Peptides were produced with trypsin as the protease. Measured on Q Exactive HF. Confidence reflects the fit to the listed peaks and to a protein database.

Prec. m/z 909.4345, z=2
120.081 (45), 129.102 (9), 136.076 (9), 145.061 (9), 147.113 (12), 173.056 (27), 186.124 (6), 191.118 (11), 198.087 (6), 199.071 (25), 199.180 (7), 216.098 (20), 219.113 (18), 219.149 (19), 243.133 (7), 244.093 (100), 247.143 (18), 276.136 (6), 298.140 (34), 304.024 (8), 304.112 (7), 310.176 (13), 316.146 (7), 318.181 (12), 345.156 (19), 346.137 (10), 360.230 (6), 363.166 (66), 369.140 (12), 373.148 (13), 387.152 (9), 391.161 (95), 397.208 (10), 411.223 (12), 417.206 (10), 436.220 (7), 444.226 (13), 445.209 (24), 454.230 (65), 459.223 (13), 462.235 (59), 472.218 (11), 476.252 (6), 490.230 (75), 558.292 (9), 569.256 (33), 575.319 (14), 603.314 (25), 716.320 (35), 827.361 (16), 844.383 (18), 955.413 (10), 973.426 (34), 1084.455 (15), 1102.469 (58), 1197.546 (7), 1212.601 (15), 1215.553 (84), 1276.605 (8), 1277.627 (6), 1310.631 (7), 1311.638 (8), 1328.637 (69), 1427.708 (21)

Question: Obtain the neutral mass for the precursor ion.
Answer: The neutral mass is 1816.854 Da, from (m/z − 1.00728) × 2.

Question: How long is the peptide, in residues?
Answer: Peptide length = 16 residues.

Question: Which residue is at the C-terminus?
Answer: K (lysine).

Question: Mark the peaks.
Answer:
ion	m/z
y1	147.113
y2	310.176
y3	397.208
y4	454.230
y5	569.256
y6	716.320
y7	844.383
y8	973.426
y9	1102.469
y10	1215.553
y11	1328.637
y12	1427.708
b2	173.056
b3	244.093
b4	391.161
b5	490.230
b6	603.314
y1-H2O	129.102
y4-H2O	436.220
y7-NH3	827.361
y8-H2O	955.413
y9-H2O	1084.455
y10-H2O	1197.546
y11-H2O	1310.631
b4-H2O	373.148
b5-H2O	472.218
a2	145.061
a3	216.098
a4	363.166
a5	462.235
a6	575.319
int. AF-CO	191.118
int. AF	219.113
int. FV-CO	219.149
int. IE	243.133
int. FV	247.143
int. QF	276.136
int. AFV	318.181
int. FVI	360.230
int. EEQ-H2O	369.140
int. EEQ	387.152
imm. F	120.081
imm. Y	136.076
y11-H2O isotope	1311.638

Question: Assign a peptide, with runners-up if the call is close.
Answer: N[+0.9840]GAFVIIEEQFDGSYK 0.99